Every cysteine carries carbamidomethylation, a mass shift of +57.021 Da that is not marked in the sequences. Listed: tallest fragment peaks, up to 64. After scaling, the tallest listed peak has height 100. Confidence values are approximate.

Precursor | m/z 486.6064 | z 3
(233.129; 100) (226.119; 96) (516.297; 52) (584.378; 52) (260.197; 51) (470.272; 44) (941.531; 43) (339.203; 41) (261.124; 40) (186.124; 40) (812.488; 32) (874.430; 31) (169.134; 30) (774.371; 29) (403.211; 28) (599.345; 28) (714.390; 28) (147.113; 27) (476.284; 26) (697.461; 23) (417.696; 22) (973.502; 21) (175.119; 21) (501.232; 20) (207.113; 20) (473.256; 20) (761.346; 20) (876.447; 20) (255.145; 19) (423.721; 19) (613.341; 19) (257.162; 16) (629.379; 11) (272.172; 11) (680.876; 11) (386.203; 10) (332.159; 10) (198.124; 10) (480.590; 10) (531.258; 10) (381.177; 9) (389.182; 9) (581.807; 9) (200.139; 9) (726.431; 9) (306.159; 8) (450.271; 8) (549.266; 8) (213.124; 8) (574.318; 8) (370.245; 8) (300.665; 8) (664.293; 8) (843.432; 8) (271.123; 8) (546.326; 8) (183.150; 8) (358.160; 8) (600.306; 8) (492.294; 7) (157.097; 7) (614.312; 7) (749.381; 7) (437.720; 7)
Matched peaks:
y1+	147.113
a2+	233.129
int(AGK)	257.162
y2+	260.197
b2+	261.124
b3+	332.159
int(PQL)	339.203
int(EDI)	358.160
y3-H2O+	370.245
b7++	381.177
int(AGKE)	386.203
b4+	389.182
b8++	437.720
y5+	584.378
y11++	599.345
y12++	680.876
y6+	697.461
b7+	761.346
y7+	812.488
b8+	874.430
y8+	941.531
b9+	973.502
What it could be:
1. PYAGKEDIVPQLK (prob. 99%)
Mods: none | Elemental formula: C67H108N16O20 | Calculated monoisotopic mass: 1456.7926 Da | Error: +3.3 ppm | Share of listed intensity explained: 44% | Bonds covered: 11 of 12 | Species: Mus musculus | Measured neutral mass: 1456.797 Da

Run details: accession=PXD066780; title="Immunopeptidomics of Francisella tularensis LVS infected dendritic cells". Protease treatment was omitted before the peptides were measured. Data acquired on Q Exactive.